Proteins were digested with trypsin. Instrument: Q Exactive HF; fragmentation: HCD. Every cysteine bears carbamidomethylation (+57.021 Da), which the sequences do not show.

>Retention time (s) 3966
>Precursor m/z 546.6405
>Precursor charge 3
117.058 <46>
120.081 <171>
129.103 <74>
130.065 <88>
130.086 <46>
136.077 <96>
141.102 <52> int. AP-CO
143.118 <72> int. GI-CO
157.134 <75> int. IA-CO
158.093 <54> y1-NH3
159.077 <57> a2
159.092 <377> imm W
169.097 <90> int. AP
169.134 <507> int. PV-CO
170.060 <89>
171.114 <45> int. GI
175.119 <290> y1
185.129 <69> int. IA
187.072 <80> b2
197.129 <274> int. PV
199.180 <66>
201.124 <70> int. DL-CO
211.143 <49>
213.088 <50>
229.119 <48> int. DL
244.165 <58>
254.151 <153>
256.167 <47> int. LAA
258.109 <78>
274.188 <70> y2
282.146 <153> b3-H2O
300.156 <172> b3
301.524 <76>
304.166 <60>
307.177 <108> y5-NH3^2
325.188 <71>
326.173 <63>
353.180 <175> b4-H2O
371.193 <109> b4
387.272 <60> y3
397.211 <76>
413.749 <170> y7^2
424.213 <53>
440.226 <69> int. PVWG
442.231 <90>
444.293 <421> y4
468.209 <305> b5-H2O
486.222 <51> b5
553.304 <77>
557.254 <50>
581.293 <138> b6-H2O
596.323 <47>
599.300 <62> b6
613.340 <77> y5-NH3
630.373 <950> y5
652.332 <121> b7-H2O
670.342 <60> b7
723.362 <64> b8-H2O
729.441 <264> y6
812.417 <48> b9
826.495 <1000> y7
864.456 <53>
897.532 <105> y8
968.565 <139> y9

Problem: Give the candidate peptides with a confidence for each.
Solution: EGIADLAAAPVWGLVR
Confidence in the match: 0.99

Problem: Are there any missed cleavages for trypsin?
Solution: There are none.

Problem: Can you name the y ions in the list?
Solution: y1, y2, y3, y4, y5, y6, y7, y8 and y9.